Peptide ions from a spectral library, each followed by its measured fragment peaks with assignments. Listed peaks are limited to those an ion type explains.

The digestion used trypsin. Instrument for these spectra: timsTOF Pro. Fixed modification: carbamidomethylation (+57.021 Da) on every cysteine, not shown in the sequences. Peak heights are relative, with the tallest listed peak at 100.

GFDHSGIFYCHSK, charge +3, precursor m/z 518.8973
371.205	13	y3
397.145	14	DHSG internal
457.183	13	b4
513.223	20	parent-NH3^3+
531.233	38	y4
544.218	8	b5
548.189	8	YCHS internal
583.226	41	b6-H2O
601.239	100	b6
686.323	17	a7
694.300	14	y5
714.325	14	b7
841.361	17	y6
1011.471	11	y8
1098.500	12	y9
Probability correct: 99%

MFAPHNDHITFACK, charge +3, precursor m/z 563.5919
251.119	62	a2
279.112	38	b2
307.148	17	y2
349.161	17	PHN internal
378.178	19	y3
475.703	26	b8^2+
525.248	29	y4
553.255	37	y9^2+
584.260	15	b5
601.245	92	PHNDH internal
626.297	100	y5
661.310	26	y11-H2O^2+
670.318	14	y11^2+
1105.510	18	y9
1224.581	16	y10-H2O
1242.558	96	y10
1557.730	59	y13
Probability correct: 99%

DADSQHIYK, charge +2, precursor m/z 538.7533
302.097	11	b3
310.170	19	y2
353.152	20	SQH internal
388.205	6	y6^2+
423.257	9	y3
466.241	16	SQHI internal
468.180	54	DSQH internal
472.237	9	y8-H2O^2+
499.174	17	b5-H2O
517.192	7	b5
529.750	20	parent-H2O^2+
560.320	44	y4
626.247	11	a6
654.240	95	b6
671.350	27	y5-NH3
749.330	8	b7-H2O
767.335	14	b7
775.406	68	y6
873.397	26	y7-NH3
890.436	100	y7
Probability correct: 99%